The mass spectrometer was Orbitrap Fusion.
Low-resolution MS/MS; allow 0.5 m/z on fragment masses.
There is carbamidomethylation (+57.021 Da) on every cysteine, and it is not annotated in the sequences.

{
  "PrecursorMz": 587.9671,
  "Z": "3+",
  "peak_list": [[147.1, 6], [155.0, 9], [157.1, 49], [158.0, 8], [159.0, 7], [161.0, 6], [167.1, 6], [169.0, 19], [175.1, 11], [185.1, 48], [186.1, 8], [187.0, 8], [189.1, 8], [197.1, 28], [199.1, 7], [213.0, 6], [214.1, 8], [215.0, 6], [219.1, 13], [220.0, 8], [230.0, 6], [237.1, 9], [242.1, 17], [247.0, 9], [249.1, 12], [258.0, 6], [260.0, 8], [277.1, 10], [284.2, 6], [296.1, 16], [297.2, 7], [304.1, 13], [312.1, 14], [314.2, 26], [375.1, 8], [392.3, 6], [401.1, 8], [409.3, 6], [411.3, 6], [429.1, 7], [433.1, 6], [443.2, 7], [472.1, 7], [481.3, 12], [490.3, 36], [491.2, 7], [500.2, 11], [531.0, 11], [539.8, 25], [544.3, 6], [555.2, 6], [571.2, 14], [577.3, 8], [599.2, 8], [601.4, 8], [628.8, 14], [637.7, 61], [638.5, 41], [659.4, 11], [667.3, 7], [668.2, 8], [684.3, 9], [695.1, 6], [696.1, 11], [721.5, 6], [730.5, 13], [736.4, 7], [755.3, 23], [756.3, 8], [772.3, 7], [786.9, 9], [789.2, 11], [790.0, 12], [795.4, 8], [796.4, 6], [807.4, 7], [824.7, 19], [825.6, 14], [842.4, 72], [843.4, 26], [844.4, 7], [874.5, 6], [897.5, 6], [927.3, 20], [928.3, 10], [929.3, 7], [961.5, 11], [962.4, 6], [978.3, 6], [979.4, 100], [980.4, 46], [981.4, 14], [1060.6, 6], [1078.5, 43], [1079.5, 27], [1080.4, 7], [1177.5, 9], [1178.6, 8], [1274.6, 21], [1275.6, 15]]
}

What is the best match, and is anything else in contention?
1. IAGMDPVVHSALQEER[+10.0083] 0.99

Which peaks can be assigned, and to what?
a2 157.1, y1 or b2 185.1, a3 214.1, b3 242.1, y2-H2O 296.1, y2 314.2, b8++ 392.3, y3 443.2, y8-H2O++ 481.3, y8++ 490.3, b11-H2O++ or y9-H2O++ 531.0, y9++ or b11++ 539.8, y4 571.2, y11-H2O++ 628.8, y11++ 637.7, y5 or b7 684.3, y6 755.3, y6 13C 756.3, y14++ or b15++ 789.2, y7 842.4, y7 13C 843.4, y8-H2O 961.5, y8 979.4, y8 13C 980.4, y9 or b11 1078.5, y10 1177.5, y10 13C 1178.6, y11 1274.6, y11 13C 1275.6

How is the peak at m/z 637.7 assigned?
At m/z 637.7 the ion is y11++, which denotes the last 11 residues (PVVHSALQEER), charge 2+.